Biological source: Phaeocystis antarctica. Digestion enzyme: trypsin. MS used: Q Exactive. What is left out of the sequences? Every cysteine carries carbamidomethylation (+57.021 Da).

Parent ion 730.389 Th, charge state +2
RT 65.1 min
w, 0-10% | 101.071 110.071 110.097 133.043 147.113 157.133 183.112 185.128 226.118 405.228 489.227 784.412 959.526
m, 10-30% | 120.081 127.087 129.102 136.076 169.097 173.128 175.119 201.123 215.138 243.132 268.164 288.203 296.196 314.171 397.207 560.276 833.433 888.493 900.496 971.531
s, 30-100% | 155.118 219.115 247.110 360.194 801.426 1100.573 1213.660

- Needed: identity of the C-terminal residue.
  R (arginine).

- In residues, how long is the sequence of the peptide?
  Length: 13 residues.

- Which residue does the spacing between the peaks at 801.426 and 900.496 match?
  Difference 99.070, in line with valine (V) (residue mass 99.068).

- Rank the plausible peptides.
  - M(ox)VIEAVPAVEMVR (confidence 0.99)

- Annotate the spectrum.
  801.426 y7, 219.115 a2, 247.110 b2, 1100.573 y10, 1213.660 y11, 360.194 b3, 175.119 y1, 971.531 y9, 900.496 y8, 296.196 b3-CH4SO, 314.171 int(IEA), 268.164 int(AVP), 243.132 int(IE), 560.276 b5, 169.097 int(PA), 397.207 int(EAVP), 215.138 int(IE-CO), 183.112 b2-CH4SO, 405.228 y3

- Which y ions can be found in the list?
  y1, y3, y7, y8, y9, y10 and y11.